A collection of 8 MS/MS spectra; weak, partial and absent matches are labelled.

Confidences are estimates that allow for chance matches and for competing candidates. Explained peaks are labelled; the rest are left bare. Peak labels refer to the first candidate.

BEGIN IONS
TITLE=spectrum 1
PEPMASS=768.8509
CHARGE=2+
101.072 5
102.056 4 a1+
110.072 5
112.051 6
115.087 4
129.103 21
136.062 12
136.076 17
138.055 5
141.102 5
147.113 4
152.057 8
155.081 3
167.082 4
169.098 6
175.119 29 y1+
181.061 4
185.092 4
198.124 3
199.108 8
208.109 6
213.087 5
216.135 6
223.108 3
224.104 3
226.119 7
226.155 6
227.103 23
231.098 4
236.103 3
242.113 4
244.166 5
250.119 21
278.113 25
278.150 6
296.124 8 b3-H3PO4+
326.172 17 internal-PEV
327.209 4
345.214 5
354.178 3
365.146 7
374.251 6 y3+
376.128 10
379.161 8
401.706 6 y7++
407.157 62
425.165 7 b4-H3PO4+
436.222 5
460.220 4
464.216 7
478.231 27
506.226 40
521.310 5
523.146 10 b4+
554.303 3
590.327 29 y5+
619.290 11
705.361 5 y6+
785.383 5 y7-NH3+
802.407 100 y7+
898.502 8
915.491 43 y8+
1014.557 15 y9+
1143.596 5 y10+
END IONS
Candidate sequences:
  (ac)-SS(ph)PEVLPDSEAKR | tentative
  (ac)-S(ph)SPEVLPDSEAKR | tentative
Same sequence; the site is what is uncertain.
From protein: NEDD8-activating enzyme E1 catalytic subunit (NCU02532, V5IRG0)

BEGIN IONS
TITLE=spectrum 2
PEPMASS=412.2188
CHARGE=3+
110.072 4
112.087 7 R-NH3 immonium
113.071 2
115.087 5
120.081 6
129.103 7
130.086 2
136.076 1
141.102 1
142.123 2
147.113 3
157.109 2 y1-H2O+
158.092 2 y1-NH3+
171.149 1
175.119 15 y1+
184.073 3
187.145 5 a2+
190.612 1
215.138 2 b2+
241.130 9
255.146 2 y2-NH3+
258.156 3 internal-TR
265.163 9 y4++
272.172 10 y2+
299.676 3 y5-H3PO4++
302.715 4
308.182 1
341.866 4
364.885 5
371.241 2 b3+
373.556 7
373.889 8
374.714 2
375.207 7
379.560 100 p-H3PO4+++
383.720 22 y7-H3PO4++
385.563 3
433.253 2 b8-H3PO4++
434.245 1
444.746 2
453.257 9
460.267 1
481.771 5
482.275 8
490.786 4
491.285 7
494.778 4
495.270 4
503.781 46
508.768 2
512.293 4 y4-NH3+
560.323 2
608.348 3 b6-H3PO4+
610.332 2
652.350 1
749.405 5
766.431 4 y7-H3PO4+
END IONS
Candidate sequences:
  ITRPAS(ph)TRPR | fairly confident
Molecular formula: C48H88N19O17P
From protein: Uncharacterized protein (NCU01310, Q1K7V7)

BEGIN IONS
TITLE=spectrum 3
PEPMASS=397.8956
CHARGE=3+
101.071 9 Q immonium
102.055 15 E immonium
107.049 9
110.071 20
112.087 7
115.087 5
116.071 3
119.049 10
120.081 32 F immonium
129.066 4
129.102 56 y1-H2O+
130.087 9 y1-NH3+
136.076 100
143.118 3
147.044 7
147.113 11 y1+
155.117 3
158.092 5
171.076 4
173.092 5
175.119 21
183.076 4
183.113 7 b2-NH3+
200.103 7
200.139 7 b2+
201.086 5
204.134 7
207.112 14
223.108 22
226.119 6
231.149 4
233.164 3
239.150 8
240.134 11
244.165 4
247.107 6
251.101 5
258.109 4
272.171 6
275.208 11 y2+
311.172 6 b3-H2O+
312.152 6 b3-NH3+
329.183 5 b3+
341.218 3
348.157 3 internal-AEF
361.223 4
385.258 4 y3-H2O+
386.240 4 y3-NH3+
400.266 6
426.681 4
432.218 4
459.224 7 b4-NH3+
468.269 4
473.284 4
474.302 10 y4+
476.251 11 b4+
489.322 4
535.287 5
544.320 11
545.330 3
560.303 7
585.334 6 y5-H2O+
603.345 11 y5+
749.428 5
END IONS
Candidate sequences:
  KAEFIEAQKK | confident
Molecular formula: C54H90N14O16
From protein: Cytochrome oxidase c assembly-domain-containing protein (NCU05551, Q7S712)

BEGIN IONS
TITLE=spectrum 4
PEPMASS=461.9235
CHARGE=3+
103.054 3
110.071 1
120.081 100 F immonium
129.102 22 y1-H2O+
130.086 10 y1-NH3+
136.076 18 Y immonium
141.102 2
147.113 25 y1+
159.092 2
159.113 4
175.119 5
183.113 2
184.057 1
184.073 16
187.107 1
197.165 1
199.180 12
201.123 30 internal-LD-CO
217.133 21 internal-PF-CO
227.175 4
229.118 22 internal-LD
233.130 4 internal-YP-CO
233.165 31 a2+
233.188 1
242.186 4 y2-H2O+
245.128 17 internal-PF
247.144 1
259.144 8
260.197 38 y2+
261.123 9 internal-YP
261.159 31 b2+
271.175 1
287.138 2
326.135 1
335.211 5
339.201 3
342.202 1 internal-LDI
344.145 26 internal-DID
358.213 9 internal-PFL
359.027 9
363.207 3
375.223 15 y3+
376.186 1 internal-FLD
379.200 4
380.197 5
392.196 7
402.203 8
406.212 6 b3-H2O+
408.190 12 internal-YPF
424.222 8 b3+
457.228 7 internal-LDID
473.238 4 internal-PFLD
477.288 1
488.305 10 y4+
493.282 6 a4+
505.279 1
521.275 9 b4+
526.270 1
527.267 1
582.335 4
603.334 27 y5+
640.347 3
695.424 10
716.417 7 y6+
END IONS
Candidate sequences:
  FIYPFLDIDLK | confident
Molecular formula: C70H102N12O17
From protein: Isocitrate dehydrogenase [NADP] (tca-5, V5ILI1)

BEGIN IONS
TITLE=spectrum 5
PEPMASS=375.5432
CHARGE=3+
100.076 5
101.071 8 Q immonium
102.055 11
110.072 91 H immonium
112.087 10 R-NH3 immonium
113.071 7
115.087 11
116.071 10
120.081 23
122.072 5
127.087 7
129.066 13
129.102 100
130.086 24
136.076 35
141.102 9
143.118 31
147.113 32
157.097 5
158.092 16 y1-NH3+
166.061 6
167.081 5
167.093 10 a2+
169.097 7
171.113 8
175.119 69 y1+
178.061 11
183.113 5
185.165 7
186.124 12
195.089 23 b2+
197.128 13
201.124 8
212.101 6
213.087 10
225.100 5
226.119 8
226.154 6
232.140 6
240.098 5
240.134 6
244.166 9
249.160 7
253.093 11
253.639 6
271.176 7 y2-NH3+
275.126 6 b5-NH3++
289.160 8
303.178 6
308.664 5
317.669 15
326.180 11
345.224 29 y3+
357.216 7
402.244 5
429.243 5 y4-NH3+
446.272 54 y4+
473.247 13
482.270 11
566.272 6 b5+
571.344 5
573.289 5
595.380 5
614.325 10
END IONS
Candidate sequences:
  GHKDQITGLR | confident
Molecular formula: C47H81N17O15
From protein: WD domain-containing protein (NCU03051, Q7SCL0)

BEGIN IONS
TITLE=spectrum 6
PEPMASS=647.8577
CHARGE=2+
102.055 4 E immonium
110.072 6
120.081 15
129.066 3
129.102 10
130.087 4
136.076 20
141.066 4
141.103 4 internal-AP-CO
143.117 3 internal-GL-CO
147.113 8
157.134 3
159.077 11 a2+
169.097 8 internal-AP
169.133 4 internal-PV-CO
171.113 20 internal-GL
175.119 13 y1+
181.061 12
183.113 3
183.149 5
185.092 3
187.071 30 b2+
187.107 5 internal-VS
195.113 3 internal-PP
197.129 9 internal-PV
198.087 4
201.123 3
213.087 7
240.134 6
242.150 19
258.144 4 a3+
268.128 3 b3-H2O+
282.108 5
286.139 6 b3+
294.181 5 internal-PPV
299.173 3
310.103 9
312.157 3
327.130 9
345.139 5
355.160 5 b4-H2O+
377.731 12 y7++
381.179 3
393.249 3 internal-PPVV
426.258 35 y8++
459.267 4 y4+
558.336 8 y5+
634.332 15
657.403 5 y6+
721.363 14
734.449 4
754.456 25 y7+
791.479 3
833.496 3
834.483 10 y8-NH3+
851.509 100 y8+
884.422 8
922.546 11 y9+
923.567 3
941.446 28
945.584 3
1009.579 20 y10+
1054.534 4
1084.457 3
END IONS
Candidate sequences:
  GEVSAPPVVNGLR | confident
Molecular formula: C56H95N17O18
From protein: DUF500 and UBA/TS-N domain-containing protein (NCU05881, Q7S527)

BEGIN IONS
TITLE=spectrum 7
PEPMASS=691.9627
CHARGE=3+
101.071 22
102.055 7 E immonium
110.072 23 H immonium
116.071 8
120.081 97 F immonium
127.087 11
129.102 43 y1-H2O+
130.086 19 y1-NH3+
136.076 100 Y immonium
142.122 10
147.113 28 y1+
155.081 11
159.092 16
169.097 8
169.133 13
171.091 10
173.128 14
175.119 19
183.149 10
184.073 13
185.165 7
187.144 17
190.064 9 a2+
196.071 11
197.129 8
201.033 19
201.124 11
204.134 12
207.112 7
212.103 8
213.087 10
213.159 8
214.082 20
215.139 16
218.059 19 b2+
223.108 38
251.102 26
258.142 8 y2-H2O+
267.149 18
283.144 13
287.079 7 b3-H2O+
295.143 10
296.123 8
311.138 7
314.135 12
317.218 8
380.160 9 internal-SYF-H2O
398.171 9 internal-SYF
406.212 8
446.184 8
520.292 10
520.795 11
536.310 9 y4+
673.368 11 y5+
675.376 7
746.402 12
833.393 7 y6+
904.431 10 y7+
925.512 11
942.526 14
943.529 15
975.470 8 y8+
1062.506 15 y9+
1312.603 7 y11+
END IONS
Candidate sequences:
  GC(cam)SYFFSYSAAC(cam)HFLEK | confident
Molecular formula: C95H128N22O27S2

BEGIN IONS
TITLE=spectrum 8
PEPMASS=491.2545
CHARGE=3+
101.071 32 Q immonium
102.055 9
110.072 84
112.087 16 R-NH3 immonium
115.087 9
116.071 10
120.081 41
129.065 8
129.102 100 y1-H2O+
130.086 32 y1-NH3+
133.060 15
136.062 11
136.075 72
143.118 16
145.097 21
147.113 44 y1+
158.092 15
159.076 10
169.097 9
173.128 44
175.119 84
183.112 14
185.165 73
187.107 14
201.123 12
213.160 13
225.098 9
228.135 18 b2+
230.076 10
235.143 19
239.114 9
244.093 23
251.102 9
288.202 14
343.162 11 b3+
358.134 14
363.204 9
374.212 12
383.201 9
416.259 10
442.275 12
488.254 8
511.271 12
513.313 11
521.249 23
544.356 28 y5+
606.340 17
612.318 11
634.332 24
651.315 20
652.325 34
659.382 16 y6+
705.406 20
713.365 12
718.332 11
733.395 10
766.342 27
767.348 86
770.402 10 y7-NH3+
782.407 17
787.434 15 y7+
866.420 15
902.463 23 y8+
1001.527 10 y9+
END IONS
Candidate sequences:
  INDQVDQDGAIRK | fairly confident
Molecular formula: C60H102N20O23
From protein: U3 small nucleolar RNA-associated protein 10 (rbg-5, Q7RZM8)

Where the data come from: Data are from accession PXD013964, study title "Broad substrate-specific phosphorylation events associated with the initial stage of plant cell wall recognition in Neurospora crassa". Organism(s): Neurospora crassa. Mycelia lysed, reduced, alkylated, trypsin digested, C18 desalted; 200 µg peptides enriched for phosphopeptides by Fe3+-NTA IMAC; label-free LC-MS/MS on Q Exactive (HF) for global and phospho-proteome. The peptides result from digestion with trypsin.